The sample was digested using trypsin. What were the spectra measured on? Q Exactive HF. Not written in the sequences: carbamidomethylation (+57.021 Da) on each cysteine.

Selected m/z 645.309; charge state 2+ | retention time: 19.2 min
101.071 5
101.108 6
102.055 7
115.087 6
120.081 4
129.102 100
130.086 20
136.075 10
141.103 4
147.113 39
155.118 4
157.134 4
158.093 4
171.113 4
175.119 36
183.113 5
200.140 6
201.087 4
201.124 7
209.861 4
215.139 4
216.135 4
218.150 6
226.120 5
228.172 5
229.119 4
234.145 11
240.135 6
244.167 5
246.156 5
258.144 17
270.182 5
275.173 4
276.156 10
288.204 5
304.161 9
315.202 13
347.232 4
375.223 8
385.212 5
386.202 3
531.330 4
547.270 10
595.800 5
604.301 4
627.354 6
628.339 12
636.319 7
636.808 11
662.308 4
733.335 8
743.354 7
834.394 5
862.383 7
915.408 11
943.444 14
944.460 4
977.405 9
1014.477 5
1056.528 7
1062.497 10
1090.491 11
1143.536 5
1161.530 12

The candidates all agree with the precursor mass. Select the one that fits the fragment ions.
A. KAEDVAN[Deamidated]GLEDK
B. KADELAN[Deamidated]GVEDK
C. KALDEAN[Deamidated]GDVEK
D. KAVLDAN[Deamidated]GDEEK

C.

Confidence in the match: 90%
Marked peaks: 147.113 [y1] | 276.156 [y2] | 375.223 [y3] | 547.270 [y5] | 662.308 [y6] | 733.335 [y7] | 862.383 [y8] | 977.405 [y9] | 1090.491 [y10] | 1161.530 [y11] | 200.140 [b2] | 628.339 [b6] | 743.354 [b7] | 915.408 [b9] | 1014.477 [b10] | 1143.536 [b11] | 129.102 [y1-H2O] | 130.086 [y1-NH3] | 258.144 [y2-H2O] | 183.113 [b2-NH3] | 101.108 [a1] | 636.319 [p-H2O²⁺] | 636.808 [p-NH3²⁺] | 102.055 [Imm-E]